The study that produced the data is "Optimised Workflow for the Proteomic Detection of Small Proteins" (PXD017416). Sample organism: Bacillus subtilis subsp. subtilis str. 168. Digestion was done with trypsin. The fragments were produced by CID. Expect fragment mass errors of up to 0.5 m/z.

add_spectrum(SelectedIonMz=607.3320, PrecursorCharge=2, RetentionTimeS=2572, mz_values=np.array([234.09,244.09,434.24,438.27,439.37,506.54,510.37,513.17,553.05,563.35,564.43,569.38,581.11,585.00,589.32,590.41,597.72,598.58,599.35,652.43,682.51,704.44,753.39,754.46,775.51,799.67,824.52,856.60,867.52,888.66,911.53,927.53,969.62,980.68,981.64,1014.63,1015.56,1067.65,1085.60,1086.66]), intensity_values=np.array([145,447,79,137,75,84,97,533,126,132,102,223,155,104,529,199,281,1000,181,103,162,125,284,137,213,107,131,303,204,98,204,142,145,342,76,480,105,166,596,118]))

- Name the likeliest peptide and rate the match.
  KASAGFAAYISK 0.99

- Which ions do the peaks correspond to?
  y2 at 234.09; y4 at 510.37; y6 at 652.43; y8 at 856.60; y9 at 927.53; y10 at 1014.63; y11 at 1085.60; b8 at 704.44; b9 at 867.52; b9^2+ at 434.24; b10 at 980.68; b11 at 1067.65; y5-18 at 563.35; p-18^2+ at 598.58; b10 iso1 at 981.64; y10 iso1 at 1015.56; y11 iso1 at 1086.66

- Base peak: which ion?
  Peak at m/z 598.58, assigned p-18^2+: the whole peptide after loss of water.

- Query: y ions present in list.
  y2, y4, y6, y8, y9, y10 and y11.

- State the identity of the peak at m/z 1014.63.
  The ion y10 gives the peak at m/z 1014.63; it corresponds to the last 10 residues (SAGFAAYISK), charge 1+.

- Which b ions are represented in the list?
  b8, b9, b10 and b11.